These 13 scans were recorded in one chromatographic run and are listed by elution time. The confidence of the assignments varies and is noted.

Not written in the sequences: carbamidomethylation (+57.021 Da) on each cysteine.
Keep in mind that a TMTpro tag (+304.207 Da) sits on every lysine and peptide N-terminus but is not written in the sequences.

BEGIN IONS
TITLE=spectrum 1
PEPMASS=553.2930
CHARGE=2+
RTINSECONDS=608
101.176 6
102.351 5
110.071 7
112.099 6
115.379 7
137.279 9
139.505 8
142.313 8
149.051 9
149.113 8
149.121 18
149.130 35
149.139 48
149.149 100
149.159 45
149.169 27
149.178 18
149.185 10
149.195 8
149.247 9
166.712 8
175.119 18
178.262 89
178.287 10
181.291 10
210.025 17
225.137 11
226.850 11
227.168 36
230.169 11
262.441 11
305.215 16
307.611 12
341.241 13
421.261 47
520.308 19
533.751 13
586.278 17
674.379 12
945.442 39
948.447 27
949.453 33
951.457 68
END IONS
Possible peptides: {"SQPGPCR": "45%"}
Fragment ions: {"y1": 175.119, "y5": 586.278, "b2": 520.308, "b4": 674.379, "tag ion": 305.215}

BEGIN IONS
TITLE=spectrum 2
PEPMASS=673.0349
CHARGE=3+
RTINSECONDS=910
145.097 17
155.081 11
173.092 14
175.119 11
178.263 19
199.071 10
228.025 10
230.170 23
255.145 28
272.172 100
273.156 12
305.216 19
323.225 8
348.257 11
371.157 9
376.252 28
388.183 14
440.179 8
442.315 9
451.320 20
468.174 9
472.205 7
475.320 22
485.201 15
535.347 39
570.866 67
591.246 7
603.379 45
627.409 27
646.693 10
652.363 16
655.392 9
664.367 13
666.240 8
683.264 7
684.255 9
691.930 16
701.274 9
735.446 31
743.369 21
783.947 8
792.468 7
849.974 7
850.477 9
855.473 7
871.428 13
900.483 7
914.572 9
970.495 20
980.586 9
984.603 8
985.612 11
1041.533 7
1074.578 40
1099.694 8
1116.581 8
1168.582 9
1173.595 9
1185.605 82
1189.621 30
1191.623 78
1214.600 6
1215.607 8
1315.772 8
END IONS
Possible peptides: no confident match
Some peaks fit a peptide that may have been co-isolated: AVQPTSGEPR (2+), giving y1 175.119, y2 272.172, b2 475.320, b3 603.379, y7 743.369, y8 871.428, y9 970.495, b8 1074.578

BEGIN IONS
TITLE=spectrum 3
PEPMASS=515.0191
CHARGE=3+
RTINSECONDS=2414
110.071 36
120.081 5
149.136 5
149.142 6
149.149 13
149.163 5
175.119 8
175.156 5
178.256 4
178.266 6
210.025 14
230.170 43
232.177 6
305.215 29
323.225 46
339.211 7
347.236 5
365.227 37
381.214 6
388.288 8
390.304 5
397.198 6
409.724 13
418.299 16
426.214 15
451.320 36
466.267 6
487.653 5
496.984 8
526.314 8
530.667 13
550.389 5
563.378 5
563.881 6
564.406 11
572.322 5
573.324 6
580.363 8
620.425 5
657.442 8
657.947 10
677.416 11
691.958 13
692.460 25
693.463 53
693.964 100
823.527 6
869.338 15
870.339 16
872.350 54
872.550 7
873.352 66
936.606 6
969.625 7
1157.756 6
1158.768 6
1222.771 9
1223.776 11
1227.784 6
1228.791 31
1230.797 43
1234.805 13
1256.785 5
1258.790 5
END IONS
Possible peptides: no confident match

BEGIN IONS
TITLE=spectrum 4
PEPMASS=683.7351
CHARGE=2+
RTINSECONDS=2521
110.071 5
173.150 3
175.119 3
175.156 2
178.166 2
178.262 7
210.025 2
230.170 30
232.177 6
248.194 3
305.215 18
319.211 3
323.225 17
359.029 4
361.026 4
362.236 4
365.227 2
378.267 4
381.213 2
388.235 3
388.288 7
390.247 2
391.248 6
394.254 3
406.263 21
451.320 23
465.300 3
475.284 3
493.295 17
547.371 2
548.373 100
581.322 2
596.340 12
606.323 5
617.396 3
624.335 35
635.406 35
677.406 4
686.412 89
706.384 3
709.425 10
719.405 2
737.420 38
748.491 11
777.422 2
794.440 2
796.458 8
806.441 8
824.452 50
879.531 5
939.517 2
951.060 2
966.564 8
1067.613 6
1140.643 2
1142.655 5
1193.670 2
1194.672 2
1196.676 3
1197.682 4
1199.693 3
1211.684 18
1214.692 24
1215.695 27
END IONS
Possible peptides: no reliable match

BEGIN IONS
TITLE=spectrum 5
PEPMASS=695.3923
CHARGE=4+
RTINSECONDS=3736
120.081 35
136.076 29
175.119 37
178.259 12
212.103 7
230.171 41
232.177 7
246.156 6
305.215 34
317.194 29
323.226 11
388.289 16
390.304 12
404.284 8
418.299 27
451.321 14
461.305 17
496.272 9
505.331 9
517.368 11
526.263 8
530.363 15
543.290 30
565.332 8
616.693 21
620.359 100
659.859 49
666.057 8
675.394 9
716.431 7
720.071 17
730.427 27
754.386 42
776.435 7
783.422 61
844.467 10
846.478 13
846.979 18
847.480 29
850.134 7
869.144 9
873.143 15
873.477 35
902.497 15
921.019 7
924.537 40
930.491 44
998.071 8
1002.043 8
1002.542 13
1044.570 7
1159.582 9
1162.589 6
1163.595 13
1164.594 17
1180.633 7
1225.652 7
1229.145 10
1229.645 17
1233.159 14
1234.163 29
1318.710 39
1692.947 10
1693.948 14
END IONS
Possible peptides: not identified

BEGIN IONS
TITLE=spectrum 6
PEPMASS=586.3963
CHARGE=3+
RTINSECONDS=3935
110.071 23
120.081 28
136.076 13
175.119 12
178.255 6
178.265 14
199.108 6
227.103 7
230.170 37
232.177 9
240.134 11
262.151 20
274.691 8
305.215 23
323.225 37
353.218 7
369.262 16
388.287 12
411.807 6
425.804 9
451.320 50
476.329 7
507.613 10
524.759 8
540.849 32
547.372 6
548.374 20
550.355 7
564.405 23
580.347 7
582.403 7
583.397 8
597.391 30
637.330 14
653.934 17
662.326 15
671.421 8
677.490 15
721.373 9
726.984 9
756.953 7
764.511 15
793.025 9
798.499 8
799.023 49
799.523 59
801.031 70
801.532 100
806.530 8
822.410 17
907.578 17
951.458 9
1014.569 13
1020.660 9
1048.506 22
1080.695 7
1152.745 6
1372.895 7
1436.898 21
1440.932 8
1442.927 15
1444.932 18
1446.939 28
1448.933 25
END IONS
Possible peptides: {"LKTELLK": "45%", "KTIELLK": "30%"}
Fragment ions for the first candidate: {"y1": 451.320, "y2": 564.405, "y3": 677.490, "y4": 806.530, "y5": 907.578, "b2++": 425.804, "b3++": 476.329, "b4": 1080.695, "b4++": 540.849, "b5++": 597.391, "b6++": 653.934, "tag ion": 305.215}

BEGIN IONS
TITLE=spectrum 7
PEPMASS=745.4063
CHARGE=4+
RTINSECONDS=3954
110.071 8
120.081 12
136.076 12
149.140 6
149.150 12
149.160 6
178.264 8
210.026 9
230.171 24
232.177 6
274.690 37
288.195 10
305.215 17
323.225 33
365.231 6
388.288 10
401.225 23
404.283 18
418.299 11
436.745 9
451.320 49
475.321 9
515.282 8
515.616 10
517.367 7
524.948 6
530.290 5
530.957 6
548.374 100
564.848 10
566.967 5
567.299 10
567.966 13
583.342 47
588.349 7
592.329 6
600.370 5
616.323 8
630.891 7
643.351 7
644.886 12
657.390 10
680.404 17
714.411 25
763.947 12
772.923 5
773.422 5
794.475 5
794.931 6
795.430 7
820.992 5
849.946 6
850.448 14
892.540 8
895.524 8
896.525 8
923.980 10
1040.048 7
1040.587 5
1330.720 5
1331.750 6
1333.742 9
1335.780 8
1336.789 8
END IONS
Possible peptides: unknown

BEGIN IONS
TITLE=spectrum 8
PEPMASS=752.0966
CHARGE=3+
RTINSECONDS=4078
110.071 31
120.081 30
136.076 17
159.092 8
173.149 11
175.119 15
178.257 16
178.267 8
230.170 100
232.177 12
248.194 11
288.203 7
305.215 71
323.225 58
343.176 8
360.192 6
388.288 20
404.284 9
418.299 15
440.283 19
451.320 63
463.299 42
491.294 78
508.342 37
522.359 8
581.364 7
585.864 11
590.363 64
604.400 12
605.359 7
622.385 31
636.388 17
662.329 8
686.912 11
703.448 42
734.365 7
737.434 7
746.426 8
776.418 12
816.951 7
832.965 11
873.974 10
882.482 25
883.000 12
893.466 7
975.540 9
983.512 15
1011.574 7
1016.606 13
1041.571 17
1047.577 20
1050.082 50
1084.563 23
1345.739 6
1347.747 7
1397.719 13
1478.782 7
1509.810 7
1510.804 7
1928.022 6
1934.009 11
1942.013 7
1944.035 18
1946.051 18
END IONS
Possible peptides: {"WVLEHRNQLEGHK": "45%"}
Fragment ions: {"y1": 451.320, "y10++": 776.418, "y11++": 832.965, "b1": 491.294, "b2": 590.363, "b3": 703.448, "y12-NH3++": 873.974, "b12-H2O++": 893.466, "a1": 463.299, "p-NH3+++": 746.426, "H immonium": 110.071, "W immonium": 159.092, "tag ion": 305.215}

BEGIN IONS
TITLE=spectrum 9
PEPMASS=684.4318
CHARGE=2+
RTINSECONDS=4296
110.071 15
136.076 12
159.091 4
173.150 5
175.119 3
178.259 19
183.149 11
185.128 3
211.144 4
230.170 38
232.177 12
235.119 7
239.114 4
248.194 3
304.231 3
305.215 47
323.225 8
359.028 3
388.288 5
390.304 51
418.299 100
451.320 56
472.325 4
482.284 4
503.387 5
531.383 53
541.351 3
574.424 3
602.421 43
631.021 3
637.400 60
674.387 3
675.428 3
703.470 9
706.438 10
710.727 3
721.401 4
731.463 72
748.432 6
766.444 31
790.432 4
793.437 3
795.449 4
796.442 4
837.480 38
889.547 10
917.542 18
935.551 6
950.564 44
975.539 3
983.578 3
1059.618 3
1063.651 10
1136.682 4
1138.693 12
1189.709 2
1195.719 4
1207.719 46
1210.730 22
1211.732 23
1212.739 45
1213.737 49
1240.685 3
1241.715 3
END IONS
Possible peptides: unknown

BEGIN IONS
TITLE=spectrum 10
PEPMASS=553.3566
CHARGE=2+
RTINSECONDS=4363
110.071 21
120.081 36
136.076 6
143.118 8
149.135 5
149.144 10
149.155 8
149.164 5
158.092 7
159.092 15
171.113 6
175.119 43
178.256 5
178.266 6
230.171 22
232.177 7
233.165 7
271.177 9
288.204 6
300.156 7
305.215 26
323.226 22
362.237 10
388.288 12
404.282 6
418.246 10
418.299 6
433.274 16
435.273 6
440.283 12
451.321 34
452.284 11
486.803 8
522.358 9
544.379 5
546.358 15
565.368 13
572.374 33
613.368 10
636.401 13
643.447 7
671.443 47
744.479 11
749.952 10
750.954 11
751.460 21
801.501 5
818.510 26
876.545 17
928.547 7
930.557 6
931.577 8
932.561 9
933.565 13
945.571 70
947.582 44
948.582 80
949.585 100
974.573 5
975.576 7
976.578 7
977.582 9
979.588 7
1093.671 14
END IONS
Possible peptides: {"GPLVFLR": "65%"}
Fragment ions: {"y1": 175.119, "y2": 288.204, "y3": 435.273, "y6": 744.479, "b1": 362.237, "b3": 572.374, "b4": 671.443, "b5": 818.510, "y1-NH3": 158.092, "y2-NH3": 271.177, "y3-NH3": 418.246, "a3": 544.379, "a4": 643.447, "F immonium": 120.081, "tag ion": 305.215}

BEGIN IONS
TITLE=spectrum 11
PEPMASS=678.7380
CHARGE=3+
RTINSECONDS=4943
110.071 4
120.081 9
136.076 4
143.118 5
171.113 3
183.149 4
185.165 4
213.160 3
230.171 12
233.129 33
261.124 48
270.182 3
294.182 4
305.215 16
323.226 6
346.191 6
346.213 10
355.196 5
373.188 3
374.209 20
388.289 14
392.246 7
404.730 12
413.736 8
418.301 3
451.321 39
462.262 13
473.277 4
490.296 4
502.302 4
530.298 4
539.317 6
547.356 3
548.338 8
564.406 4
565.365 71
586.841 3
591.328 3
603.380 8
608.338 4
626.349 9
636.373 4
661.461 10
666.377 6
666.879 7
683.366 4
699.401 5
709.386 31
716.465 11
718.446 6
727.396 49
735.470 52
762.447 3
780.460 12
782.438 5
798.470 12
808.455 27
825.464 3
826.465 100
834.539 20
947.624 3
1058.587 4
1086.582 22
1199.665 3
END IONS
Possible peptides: none found
Some peaks fit a peptide that may have been co-isolated: SFSTVPYIVGINK (3+), giving y1 451.321, b2 539.317, y2 565.365, b3 626.349, b4 727.396, y4 735.470, b5 826.465, y5 834.539, y6 947.624, b7 1086.582, b8 1199.665

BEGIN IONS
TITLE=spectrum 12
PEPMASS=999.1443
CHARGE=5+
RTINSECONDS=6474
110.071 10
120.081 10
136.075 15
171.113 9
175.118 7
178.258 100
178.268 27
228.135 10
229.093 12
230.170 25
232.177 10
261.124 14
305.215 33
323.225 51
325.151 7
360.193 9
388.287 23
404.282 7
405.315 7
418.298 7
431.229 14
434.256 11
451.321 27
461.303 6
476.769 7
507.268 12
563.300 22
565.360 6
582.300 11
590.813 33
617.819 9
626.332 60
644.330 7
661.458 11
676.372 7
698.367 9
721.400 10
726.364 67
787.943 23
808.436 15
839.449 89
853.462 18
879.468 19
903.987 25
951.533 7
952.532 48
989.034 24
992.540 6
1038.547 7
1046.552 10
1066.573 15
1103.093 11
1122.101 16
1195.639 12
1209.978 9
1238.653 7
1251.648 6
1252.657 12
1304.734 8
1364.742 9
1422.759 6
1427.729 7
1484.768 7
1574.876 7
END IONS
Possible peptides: no reliable match

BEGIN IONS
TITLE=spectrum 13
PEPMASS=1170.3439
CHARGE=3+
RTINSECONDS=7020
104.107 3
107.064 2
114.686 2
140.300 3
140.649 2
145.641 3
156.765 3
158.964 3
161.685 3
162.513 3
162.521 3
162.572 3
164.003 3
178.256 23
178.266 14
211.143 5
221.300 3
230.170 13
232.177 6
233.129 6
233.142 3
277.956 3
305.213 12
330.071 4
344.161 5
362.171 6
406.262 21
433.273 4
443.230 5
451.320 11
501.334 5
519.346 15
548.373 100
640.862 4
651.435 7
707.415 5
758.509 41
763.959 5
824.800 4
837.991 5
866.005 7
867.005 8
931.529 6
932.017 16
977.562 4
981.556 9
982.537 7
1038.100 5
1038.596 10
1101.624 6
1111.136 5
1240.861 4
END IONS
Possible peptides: no peptide assigned

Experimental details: The analysed material came from Mus musculus. The study asks how mutant CHCHD10 drives metabolic rewiring and the mitochondrial integrated stress response in the heart before bioenergetic failure. Heart tissue from CHCHD10 knock-in mutant mice and wild-type controls was profiled by proteomics. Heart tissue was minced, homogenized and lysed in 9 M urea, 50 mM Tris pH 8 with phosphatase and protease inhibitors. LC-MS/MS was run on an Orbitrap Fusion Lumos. Conditions of this sample: material: heart. The proteins underwent trypsin digestion. Note that the data were acquired on Orbitrap Fusion Lumos with HCD fragmentation.